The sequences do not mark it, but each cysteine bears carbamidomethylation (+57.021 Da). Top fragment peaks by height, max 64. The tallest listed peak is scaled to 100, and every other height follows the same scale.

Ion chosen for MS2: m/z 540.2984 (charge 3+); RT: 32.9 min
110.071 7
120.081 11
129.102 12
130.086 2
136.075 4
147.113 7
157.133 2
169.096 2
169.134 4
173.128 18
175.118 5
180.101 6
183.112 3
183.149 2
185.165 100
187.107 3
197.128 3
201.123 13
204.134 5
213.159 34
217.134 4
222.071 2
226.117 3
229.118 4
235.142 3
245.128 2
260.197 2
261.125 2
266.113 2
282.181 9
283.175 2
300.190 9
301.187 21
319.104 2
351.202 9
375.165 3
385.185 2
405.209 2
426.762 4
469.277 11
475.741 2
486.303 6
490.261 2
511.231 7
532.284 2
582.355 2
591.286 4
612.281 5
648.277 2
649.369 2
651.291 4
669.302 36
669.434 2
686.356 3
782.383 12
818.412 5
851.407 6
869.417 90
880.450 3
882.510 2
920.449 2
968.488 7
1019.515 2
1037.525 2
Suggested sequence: LDQTHLETVIPAPGK
Match confidence: probable, 90%
Competing matches: none
Modifications: none | Molecular formula: C72H119N19O23 | Theoretical neutral mass: 1617.8726 Da | Bonds covered: 6 of 14 | Taxon: Homo sapiens | Observed mass: 1617.873 Da | Order not fixed by the main ion series: L1-D2, Q3-V9, P11-A12
Peak labels:
110.071 7 imm H
120.081 11 n/a
129.102 12 y1-H2O
130.086 2 y1-NH3
136.075 4 n/a
147.113 7 y1
157.133 2 n/a
169.096 2 n/a
169.134 4 n/a
173.128 18 n/a
175.118 5 n/a
180.101 6 n/a
183.112 3 n/a
183.149 2 n/a
185.165 100 n/a
187.107 3 y2-NH3
197.128 3 n/a
201.123 13 a2
204.134 5 y2
213.159 34 n/a
217.134 4 n/a
222.071 2 n/a
226.117 3 n/a
229.118 4 b2
235.142 3 y5++
245.128 2 n/a
260.197 2 n/a
261.125 2 n/a
266.113 2 n/a
282.181 9 n/a
283.175 2 y3-H2O
300.190 9 n/a
301.187 21 y3
319.104 2 n/a
351.202 9 n/a
375.165 3 n/a
385.185 2 n/a
405.209 2 n/a
426.762 4 n/a
469.277 11 y5
475.741 2 n/a
486.303 6 n/a
490.261 2 n/a
511.231 7 n/a
532.284 2 n/a
582.355 2 y6
591.286 4 n/a
612.281 5 n/a
648.277 2 n/a
649.369 2 n/a
651.291 4 n/a
669.302 36 n/a
669.434 2 n/a
686.356 3 n/a
782.383 12 n/a
818.412 5 n/a
851.407 6 n/a
869.417 90 n/a
880.450 3 n/a
882.510 2 n/a
920.449 2 b8-H2O
968.488 7 n/a
1019.515 2 b9-H2O
1037.525 2 b9

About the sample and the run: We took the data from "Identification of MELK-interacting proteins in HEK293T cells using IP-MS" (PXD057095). The sample was sourced from Homo sapiens. Sample details: strain: HEK293T; material: cell lysate; extract: anti-FLAG immunoprecipitate, 3×FLAG peptide eluate; time: 48 h after transfection. Protease used: trypsin. Measured on Q Exactive HF (HCD).